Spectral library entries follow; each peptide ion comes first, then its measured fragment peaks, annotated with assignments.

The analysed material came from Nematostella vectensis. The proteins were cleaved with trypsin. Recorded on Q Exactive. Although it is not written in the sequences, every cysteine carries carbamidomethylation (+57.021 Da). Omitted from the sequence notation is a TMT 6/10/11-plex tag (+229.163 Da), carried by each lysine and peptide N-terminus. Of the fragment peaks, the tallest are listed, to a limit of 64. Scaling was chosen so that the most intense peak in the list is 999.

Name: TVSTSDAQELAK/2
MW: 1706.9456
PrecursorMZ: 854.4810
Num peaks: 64
101.071 58 immonium Q
110.071 106
140.047 384
168.065 113
175.119 352
176.159 234
188.159 117
230.170 999 intact tag
266.078 74
284.089 59
286.150 92
287.191 59
303.222 97 a1
307.104 129
330.233 204
343.254 63
355.193 60
358.228 330
376.275 356 y1
402.291 73 a2
430.285 184 b2
445.260 167
447.312 220 y2
488.303 63
500.306 62
517.316 157 b3
560.395 164 y3
618.364 76 b4
645.316 69
663.328 345
689.438 102 y4
716.403 168
772.913 80
776.413 116
817.500 62 y5
820.422 337 b6
828.329 60
832.451 65
863.444 72
888.534 267 y6
891.459 100 b7
932.478 176
992.486 131
1003.559 62 y7
1019.521 98 b8
1045.563 327
1063.523 102
1090.593 111 y8
1148.561 199 b9
1191.596 81
1261.645 170 b10
1263.636 76
1274.614 87
1278.673 154 y10
1332.677 109 b11
1350.663 264
1377.737 100 y11
1478.756 75
1532.762 105
1549.781 270
1550.774 636
1551.804 73
1552.837 67
1689.869 275
P(correct): 99%

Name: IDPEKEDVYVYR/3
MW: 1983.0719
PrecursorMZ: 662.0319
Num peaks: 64
102.055 46 immonium E
110.071 169
112.087 73 immonium R-NH3
115.086 49
116.071 40
120.081 65
133.043 101
136.075 347 immonium Y
140.047 70
156.076 49
156.122 40
158.092 103 y1-NH3
173.149 40
175.118 640 y1
175.156 59
188.159 65
199.180 52
215.113 111
227.174 43
230.169 882 intact tag
248.180 56
284.196 45
315.258 100 a1
321.154 135 y2-NH3
343.252 131 b1
362.181 51
376.274 151
388.254 52
403.269 41
409.218 58
416.247 256
419.202 104
433.295 43
458.279 953 b2
504.333 83
521.320 40 b5++
529.332 150
601.386 100
653.372 61
660.422 43
699.380 310 y5
714.471 65
756.791 50
814.406 52 y6
828.427 112 int PEKED
898.511 60
913.473 68
943.449 69 y7
1128.567 48
1165.618 57
1285.698 394 b7
1300.703 105 y8
1352.656 40
1369.676 129
1384.766 234 b8
1519.833 60 a9
1526.798 999 y10
1547.830 224 b9
1641.826 59 y11
1646.897 93 b10
1670.818 42
1680.663 45
1809.935 66
1826.946 276
P(correct): 99%

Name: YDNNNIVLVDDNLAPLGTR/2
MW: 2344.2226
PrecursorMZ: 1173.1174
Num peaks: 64
110.071 95
112.087 78 immonium R-NH3
120.080 79
125.059 64
136.075 88 immonium Y
138.054 76
140.047 529
155.070 216
158.092 61 y1-NH3
164.046 109
168.065 143
175.118 378 y1
176.159 137
182.057 80
183.148 72
188.159 71
230.076 66 int DN
230.169 999 intact tag
266.078 111
268.164 58 int PLG
307.104 148
325.114 133
345.194 84
351.198 63
365.237 125 a1
369.209 130 int PLGT
376.274 171
393.232 167 b1
410.258 83
473.326 234
482.738 59
483.290 74
508.258 480 b2
526.296 177 y5-NH3
543.322 277 y5
554.277 86
614.359 121 y6
622.299 101 b3
736.342 146 b4
822.388 69 a5
841.486 592 y8
850.384 368 b5
935.467 118 a6
956.507 386 y9
963.469 331 b6
1062.537 302 b7
1071.531 125 y10
1156.585 93
1164.602 141 prec-NH3++
1165.102 527
1170.601 101 y11
1175.613 117 b8
1274.659 81
1275.689 75
1283.693 260 y12
1339.600 150
1382.746 167 y13
1496.835 77
1504.739 64 b11
1505.727 135
1803.884 60
1837.964 77 y17
2189.109 202
2191.094 72
P(correct): 99%